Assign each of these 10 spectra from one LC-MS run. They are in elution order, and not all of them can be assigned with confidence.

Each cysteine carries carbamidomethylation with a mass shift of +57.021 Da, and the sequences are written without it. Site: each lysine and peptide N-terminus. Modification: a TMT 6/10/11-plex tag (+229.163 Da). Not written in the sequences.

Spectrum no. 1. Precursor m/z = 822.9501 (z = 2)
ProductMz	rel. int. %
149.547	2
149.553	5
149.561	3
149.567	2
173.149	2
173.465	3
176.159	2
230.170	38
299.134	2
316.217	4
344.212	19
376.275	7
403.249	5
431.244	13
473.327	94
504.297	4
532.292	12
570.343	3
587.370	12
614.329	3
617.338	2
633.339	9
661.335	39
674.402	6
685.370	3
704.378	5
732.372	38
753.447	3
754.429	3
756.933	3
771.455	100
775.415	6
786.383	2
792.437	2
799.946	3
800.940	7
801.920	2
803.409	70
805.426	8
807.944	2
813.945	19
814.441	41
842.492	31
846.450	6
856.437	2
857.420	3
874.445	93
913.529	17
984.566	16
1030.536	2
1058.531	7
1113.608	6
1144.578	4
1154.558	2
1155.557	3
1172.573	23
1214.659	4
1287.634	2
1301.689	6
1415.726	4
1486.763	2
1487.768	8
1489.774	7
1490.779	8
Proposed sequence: NSTEAAAPSNPK 99%
Elemental formula: C64[13C]8H119N17[15N]2O24 | Calculated monoisotopic mass: 1643.8884 Da | Precursor mass error: -1.7 ppm | Protein: Uncharacterized protein (CTHT_0069760, G0SHE7) | Position in protein: 40-51 | Residues whose order the peaks leave open: none
Ion assignments:
- y1, 376.275
- y2, 473.327
- y3, 587.370
- y4, 674.402
- y5, 771.455
- y6, 842.492
- y7, 913.529
- y8, 984.566
- y9, 1113.608
- y10, 1214.659
- y11, 1301.689
- b1, 344.212
- b2, 431.244
- b3, 532.292
- b4, 661.335
- b5, 732.372
- b6, 803.409
- b7, 874.445
- b9, 1058.531
- b10, 1172.573
- y3-NH3, 570.343
- y5-H2O, 753.447
- y5-NH3, 754.429
- b6-NH3, 786.383
- b7-H2O, 856.437
- b7-NH3, 857.420
- b10-H2O, 1154.558
- a1, 316.217
- a2, 403.249
- a3, 504.297
- a4, 633.339
- a5, 704.378
- a6, 775.415
- a7, 846.450
- a9, 1030.536
- a10, 1144.578
- precursor-H2O++, 813.945
- precursor-NH3++, 814.441
- internal PSN, 299.134
- whole tag, 230.170
- b10-H2O M+1, 1155.557

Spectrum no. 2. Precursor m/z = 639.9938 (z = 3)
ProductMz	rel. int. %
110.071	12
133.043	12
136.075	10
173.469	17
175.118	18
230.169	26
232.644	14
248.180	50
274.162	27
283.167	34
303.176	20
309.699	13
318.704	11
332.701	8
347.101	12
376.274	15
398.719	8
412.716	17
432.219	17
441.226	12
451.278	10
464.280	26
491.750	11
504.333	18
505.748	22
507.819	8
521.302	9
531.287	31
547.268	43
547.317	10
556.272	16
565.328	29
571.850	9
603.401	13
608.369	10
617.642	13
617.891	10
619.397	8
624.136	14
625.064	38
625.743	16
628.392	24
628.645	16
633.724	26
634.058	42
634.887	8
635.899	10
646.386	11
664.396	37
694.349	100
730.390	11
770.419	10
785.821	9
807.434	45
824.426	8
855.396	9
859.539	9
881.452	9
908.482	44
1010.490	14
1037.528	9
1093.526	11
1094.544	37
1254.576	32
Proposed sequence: PHTVCGETIYVEQR 99%
Elemental formula: C80[13C]4H133N22[15N]O26S | Calculated monoisotopic mass: 1916.9617 Da | Precursor mass error: -1.1 ppm | Protein: Uncharacterized protein (CTHT_0025970, G0S697) | Position in protein: 456-469 | Residues whose order the peaks leave open: P1-H2
Ion assignments:
- y1, 175.118
- y2, 303.176
- y3, 432.219
- y4, 531.287
- y5, 694.349
- y6, 807.434
- y7, 908.482
- y8, 1037.528
- y9, 1094.544
- y10, 1254.576
- b2, 464.280
- b2++, 232.644
- b3, 565.328
- b3++, 283.167
- b4, 664.396
- b4++, 332.701
- b5, 824.426
- b5++, 412.716
- b6, 881.452
- b6++, 441.226
- b7, 1010.490
- b7++, 505.748
- b8++, 556.272
- b3-H2O, 547.317
- b3-H2O++, 274.162
- b4-H2O, 646.386
- b8-H2O, 1093.526
- b8-H2O++, 547.268
- internal CGE, 347.101
- imm. H, 110.071
- imm. C(cam), 133.043
- imm. Y, 136.075
- whole tag, 230.169

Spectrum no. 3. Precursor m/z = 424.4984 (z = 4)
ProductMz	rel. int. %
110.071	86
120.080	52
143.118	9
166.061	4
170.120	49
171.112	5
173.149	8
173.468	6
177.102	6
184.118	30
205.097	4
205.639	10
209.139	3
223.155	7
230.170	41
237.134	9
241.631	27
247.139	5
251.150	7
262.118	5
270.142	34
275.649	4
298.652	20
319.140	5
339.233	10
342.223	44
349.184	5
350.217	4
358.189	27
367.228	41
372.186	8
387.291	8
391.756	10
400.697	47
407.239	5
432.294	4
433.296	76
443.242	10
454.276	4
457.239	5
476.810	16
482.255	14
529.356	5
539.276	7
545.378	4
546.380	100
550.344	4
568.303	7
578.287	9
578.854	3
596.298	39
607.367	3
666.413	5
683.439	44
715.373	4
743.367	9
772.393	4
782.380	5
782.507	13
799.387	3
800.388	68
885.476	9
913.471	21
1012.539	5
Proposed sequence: unassigned

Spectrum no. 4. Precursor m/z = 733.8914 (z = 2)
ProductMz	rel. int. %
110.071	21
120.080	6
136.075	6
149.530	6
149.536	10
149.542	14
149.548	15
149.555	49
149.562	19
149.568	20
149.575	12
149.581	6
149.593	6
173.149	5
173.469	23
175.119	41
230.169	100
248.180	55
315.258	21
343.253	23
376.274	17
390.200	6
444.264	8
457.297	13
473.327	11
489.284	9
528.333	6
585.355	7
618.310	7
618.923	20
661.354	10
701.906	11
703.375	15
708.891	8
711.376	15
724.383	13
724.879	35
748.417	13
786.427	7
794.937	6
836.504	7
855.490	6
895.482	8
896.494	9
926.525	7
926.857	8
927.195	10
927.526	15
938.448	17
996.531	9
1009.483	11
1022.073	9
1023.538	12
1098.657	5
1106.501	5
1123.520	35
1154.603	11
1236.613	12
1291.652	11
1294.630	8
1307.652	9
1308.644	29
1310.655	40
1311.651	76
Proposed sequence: INAGYFTTGHR selected as M+1 99%
Elemental formula: C63[13C]4H101N18[15N]O18 | Calculated monoisotopic mass: 1464.7677 Da | Protein: Uncharacterized protein (CTHT_0028760, G0S7T6) | Position in protein: 474-484 | Residues whose order the peaks leave open: T8-G9
Ion assignments:
- y1, 175.119
- y8, 938.448
- y9, 1009.483
- y10, 1123.520
- b1, 343.253
- b2, 457.297
- b3, 528.333
- b4, 585.355
- b5, 748.417
- b6, 895.482
- b7, 996.531
- b9, 1154.603
- b10, 1291.652
- y10-NH3, 1106.501
- a1, 315.258
- precursor-H2O++, 724.383
- precursor-NH3++, 724.879
- imm. H, 110.071
- imm. F, 120.080
- imm. Y, 136.075
- whole tag, 230.169

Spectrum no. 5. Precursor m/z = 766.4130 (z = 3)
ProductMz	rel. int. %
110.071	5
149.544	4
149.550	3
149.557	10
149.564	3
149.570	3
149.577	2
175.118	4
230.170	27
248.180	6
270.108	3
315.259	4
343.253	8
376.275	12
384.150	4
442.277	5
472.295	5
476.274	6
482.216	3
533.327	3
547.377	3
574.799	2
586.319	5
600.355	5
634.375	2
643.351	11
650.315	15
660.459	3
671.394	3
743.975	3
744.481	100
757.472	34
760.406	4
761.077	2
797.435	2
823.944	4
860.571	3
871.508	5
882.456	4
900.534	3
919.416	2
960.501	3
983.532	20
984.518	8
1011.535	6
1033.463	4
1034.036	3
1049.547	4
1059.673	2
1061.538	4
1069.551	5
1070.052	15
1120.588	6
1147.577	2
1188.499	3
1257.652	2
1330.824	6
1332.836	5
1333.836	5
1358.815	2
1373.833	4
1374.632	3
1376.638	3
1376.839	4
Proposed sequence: FGVTYVDYKDNCK selected as M+1 85%
Elemental formula: C96[13C]12H165N20[15N]3O29S | Calculated monoisotopic mass: 2295.2178 Da | Protein: beta-glucosidase (CTHT_0070390, G0SHK8) | Position in protein: 443-455 | Residues whose order the peaks leave open: G2-V3, V6-D7, Y8-D10, N11-C12
Ion assignments:
- y1, 376.275
- y6++, 643.351
- y10++, 882.456
- y12++, 960.501
- b3, 533.327
- b4, 634.375
- b5, 797.435
- b7, 1011.535
- b10++, 823.944
- a7, 983.532
- precursor-NH3+++, 760.406
- whole tag, 230.170

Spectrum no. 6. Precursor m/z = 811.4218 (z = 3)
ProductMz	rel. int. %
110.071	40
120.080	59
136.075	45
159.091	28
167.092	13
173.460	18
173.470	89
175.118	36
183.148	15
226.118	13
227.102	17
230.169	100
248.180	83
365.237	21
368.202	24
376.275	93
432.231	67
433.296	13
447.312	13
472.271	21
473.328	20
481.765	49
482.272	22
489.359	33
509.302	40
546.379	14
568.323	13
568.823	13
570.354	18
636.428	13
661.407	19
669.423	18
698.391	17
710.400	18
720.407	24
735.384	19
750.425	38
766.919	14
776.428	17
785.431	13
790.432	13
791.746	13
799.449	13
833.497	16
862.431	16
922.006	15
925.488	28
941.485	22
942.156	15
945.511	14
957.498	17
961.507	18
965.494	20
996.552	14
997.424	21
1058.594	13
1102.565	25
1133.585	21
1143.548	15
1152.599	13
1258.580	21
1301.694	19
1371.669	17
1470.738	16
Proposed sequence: AAHPEQVVLDW[+31.9898]NTFFQLR 90%
Elemental formula: C109[13C]4H167N28[15N]O31 | Calculated monoisotopic mass: 2431.2487 Da | Precursor mass error: -2.1 ppm | Protein: Presequence translocated-associated motor subunit PAM17 (CTHT_0055970, G0SC53) | Position in protein: 113-130 | Residues whose order the peaks leave open: A1-H3, P4-E5, N12-T13, F14-L17
Ion assignments:
- y1, 175.118
- y5, 710.400
- y7, 925.488
- y8, 1143.548
- y9, 1258.580
- y10, 1371.669
- y11, 1470.738
- b3, 509.302
- b5++, 368.202
- b6++, 432.231
- b7++, 481.765
- imm. H, 110.071
- imm. F, 120.080
- imm. W, 159.091
- whole tag, 230.169

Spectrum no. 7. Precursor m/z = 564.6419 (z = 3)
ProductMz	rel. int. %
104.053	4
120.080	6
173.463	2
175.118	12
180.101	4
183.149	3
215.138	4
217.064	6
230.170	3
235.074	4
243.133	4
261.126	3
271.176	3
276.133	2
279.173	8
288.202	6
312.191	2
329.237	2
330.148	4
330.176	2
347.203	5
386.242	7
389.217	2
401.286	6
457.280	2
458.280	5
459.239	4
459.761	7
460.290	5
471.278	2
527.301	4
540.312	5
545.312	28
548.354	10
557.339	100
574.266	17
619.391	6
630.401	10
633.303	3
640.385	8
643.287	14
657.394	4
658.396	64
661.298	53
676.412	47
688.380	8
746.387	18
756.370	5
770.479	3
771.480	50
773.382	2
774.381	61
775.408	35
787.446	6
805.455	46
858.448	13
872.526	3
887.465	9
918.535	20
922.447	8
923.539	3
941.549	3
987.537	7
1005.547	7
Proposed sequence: NN[+0.9840]DSIIEGAFLIR 50%; or N[+0.9840]NDSIIEGAFLIR 45%
The site of the modification is ambiguous.
Protein: Elongation factor 1-gamma-like protein (CTHT_0067860, G0SGX0) | Position in protein: 342-354
Ion assignments (first sequence):
- y1, 175.118
- y2, 288.202
- y3, 401.286
- y4, 548.354
- y5, 619.391
- y6, 676.412
- y7, 805.455
- y8, 918.535
- b2, 459.239
- b3, 574.266
- b4, 661.298
- b5, 774.381
- b6, 887.465
- y2-NH3, 271.176
- y7-H2O, 787.446
- b4-H2O, 643.287
- b5-H2O, 756.370
- a4, 633.303
- a5, 746.387
- internal IE-CO, 215.138
- internal IE, 243.133
- internal GAF, 276.133
- internal GAFL, 389.217
- imm. F, 120.080
- whole tag, 230.170

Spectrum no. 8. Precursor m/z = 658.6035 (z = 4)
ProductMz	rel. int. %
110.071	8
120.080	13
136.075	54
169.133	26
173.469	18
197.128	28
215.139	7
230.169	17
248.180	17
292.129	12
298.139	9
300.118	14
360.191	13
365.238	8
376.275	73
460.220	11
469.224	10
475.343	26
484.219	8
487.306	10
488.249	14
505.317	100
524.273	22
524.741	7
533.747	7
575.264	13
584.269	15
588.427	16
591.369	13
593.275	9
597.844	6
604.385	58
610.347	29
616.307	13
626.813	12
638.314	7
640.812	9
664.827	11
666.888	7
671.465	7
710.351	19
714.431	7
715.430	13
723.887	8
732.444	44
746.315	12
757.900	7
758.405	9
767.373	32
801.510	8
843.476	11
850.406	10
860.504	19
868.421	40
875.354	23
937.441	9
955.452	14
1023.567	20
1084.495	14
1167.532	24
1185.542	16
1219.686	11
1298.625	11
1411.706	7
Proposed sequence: MYWGTSETLLPVYQQVEK selected as M+1 99%
Elemental formula: C116[13C]8H190N24[15N]2O34S | Calculated monoisotopic mass: 2629.3868 Da | Protein: ATP citrate synthase (CTHT_0015950, G0S246) | Position in protein: 86-103 | Residues whose order the peaks leave open: M1-Y2, P11-V12
Ion assignments:
- y1, 376.275
- y2, 505.317
- y3, 604.385
- y4, 732.444
- y5, 860.504
- y6, 1023.567
- y8, 1219.686
- y8++, 610.347
- y9++, 666.888
- b2, 524.273
- b3, 710.351
- b4, 767.373
- b5, 868.421
- b6, 955.452
- b7, 1084.495
- b8, 1185.542
- b9, 1298.625
- b10, 1411.706
- y2-H2O, 487.306
- y4-H2O, 714.431
- y5-NH3, 843.476
- b5-H2O, 850.406
- b6-H2O, 937.441
- b8-H2O, 1167.532
- internal PV-CO, 169.133
- internal PV, 197.128
- internal TL, 215.139
- internal YQ, 292.129
- internal PVY, 360.191
- internal PVYQ, 488.249
- internal PVYQQ, 616.307
- imm. Y, 136.075
- whole tag, 230.169
- y4-H2O M+1, 715.430

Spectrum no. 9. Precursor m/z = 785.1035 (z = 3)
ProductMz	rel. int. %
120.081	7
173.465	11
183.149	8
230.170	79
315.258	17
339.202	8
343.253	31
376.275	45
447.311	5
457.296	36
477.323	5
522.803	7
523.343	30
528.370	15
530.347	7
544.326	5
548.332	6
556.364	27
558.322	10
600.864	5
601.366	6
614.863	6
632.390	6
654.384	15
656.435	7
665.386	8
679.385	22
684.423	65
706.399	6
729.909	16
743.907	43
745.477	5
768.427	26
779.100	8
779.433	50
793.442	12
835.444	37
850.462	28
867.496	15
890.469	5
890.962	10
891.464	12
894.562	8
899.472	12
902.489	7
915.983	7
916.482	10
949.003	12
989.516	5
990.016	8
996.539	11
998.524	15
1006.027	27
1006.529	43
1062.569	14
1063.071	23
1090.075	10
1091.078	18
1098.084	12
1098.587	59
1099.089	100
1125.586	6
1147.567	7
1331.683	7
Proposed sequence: LNVQPIQAIEEVNMFK with a sodium ion in place of a proton (+21.982 Da) (unlocalised) 90%
Protein: Nascent polypeptide-associated complex subunit beta (CTHT_0014390, G0S1Q0) | Position in protein: 86-101
Ion assignments:
- y1, 376.275
- y2, 523.343
- y3, 654.384
- y4, 768.427
- y5, 867.496
- y6, 996.539
- y7, 1147.567
- y9, 1331.683
- y12++, 835.444
- y13++, 899.472
- y14++, 949.003
- y15++, 1006.027
- b1, 343.253
- b2, 457.296
- b3, 556.364
- b4, 684.423
- b6, 894.562
- y5-NH3, 850.462
- y13-H2O++, 890.469
- y13-NH3++, 890.962
- a1, 315.258
- a3, 528.370
- precursor-H2O+++, 779.100
- precursor-NH3+++, 779.433
- internal QPI, 339.202
- imm. F, 120.081
- whole tag, 230.170
- y13-NH3++ M+1, 891.464
- y15++ M+1, 1006.529

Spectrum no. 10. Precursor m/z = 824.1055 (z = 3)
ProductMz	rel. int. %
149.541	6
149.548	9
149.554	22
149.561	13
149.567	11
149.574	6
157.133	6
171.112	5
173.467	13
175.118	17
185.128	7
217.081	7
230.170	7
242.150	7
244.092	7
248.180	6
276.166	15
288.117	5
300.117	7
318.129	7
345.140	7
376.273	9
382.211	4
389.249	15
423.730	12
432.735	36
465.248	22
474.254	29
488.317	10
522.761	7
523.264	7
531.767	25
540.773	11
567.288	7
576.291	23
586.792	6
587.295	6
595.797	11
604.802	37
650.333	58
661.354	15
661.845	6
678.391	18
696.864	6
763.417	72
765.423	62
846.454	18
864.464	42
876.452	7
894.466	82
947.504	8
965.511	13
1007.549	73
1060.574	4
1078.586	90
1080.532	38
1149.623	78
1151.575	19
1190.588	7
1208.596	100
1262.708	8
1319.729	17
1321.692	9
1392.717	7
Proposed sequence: GFTDLTTDAGLAALESW[+3.9949]VLTR 90%
Elemental formula: C107[13C]4H177N26[15N]O36 | Calculated monoisotopic mass: 2469.2954 Da | Precursor mass error: -0.3 ppm | Protein: Elongation factor 1-beta (CTHT_0047780, G0SAU1) | Position in protein: 2-22 | Residues whose order the peaks leave open: G1-D4
Ion assignments:
- y1, 175.118
- y2, 276.166
- y3, 389.249
- y4, 488.317
- y5, 678.391
- y6, 765.423
- y7, 894.466
- y8, 1007.549
- y9, 1078.586
- y10, 1149.623
- y11, 1262.708
- y12, 1319.729
- b4, 650.333
- b5, 763.417
- b6, 864.464
- b7, 965.511
- b8, 1080.532
- b9, 1151.575
- b10, 1208.596
- b12, 1392.717
- y7-H2O, 876.452
- y9-H2O, 1060.574
- b6-H2O, 846.454
- b7-H2O, 947.504
- b10-H2O, 1190.588
- internal LA-CO, 157.133
- internal GL, 171.112
- internal LA, 185.128
- internal TD, 217.081
- internal AGL, 242.150
- internal DAG, 244.092
- internal TDA, 288.117
- internal TTD-H2O, 300.117
- internal TTD, 318.129
- internal TDAG, 345.140
- whole tag, 230.170

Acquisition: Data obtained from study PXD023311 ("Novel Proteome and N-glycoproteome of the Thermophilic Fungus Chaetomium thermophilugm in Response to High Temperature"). Taxonomy: Thermochaetoides thermophila. Protein cleavage by trypsin. Instrument used: Q Exactive Plus. Fragmentation used: HCD.